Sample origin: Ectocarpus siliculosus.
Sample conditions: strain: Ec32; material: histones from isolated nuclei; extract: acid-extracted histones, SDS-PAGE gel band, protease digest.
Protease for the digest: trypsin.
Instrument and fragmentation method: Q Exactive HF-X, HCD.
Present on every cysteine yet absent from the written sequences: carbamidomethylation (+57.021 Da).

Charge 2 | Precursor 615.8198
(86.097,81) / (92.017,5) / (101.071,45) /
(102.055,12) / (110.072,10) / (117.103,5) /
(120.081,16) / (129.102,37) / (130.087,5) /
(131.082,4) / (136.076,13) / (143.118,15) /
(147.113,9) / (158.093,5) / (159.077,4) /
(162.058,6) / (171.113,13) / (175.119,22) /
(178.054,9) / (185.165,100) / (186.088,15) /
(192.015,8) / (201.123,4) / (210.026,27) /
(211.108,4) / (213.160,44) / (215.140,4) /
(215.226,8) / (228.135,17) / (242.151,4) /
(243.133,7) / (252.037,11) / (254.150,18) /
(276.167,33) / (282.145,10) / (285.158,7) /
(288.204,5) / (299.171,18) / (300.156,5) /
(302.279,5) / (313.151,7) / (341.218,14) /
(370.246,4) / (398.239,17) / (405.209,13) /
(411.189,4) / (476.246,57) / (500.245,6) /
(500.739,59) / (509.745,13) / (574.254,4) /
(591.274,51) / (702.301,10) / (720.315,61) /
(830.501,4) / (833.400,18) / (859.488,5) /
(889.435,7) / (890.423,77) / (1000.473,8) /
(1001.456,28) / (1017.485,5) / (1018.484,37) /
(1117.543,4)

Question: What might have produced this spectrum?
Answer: IVQGIEN[Deamidated]AETR 99%

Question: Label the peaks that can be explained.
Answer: imm L/I = 86.097 | imm Q = 101.071 | imm E = 102.055 | internal-GI-CO = 143.118 | y1-NH3 = 158.093 | internal-GI = 171.113 | y1 = 175.119 | a2 = 185.165 | internal-QG = 186.088 | b2 = 213.160 | internal-IE-CO = 215.140 | internal-VQ = 228.135 | internal-IE = 243.133 | y2 = 276.167 | internal-GIE-H2O = 282.145 | internal-VQG = 285.158 | internal-QGI = 299.171 | internal-GIE = 300.156 | b3 = 341.218 | a4 = 370.246 | b4 = 398.239 | y3 = 405.209 | y4 = 476.246 | y9-H2O^2 = 500.739 | y9^2 = 509.745 | y5 = 591.274 | y6-H2O = 702.301 | y6 = 720.315 | y7 = 833.400 | y8 = 890.423 | y9-H2O = 1000.473 | y9-NH3 = 1001.456 | y9 = 1018.484 | y10 = 1117.543

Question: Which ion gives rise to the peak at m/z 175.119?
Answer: You are looking at y1 at m/z 175.119, which corresponds to the last residue (R), charge 1+.

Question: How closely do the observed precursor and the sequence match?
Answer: Error in ppm: -0.1 (calculated m/z 615.8199).